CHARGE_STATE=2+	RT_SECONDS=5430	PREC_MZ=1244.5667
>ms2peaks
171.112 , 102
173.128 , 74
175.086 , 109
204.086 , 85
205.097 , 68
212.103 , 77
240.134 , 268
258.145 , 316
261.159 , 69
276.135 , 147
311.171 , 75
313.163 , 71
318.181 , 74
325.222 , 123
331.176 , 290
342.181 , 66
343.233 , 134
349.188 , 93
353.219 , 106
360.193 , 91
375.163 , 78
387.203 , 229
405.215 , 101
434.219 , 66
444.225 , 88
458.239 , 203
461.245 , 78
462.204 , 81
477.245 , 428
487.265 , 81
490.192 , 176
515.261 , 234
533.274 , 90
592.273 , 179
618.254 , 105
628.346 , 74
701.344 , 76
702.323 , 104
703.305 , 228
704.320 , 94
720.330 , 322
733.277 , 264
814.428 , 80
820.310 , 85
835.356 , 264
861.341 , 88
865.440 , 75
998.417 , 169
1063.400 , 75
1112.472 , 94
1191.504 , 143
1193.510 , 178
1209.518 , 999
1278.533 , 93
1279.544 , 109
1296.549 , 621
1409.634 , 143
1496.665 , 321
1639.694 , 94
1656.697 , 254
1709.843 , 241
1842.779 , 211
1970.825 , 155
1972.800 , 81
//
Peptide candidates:
  IGSIFGAWC[Carbamidomethyl]SLSPNYDQDGAW[Oxidation]K (favoured, 75%)
  other (outside chance, 25%)
Precursor neutral mass: 2487.119 Da
Assigned peaks:
- 171.112: b_2
- 205.097: internal-FG
- 212.103: internal-PN
- 240.134: b_3-H2O
- 258.145: b_3
- 261.159: internal-IF
- 276.135: internal-FGA
- 318.181: internal-IFG
- 331.176: y_2-H2O
- 349.188: y_2
- 353.219: b_4-H2O
- 375.163: internal-PNY
- 405.215: internal-GSIF
- 477.245: y_4
- 490.192: internal-PNYD
- 592.273: y_5
- 618.254: internal-PNYDQ
- 628.346: b_7-H2O
- 702.323: y_6-H2O
- 703.305: y_6-NH3
- 720.330: y_6
- 733.277: internal-PNYDQD
- 814.428: b_8-H2O
- 835.356: y_7
- 998.417: y_8
- 1112.472: y_9
- 1191.504: y_10-H2O
- 1209.518: y_10
- 1278.533: y_11-H2O
- 1279.544: y_11-H2O M+1
- 1296.549: y_11
- 1409.634: y_12
- 1496.665: y_13
- 1656.697: y_14
- 1842.779: y_15
- 1970.825: y_17

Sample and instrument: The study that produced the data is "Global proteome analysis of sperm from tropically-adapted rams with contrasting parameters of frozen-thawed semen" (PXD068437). Taxonomy: Ovis aries. Sample conditions: strain: hair sheep. Peptides were generated by digestion with trypsin. MS/MS acquired on Q Exactive Plus.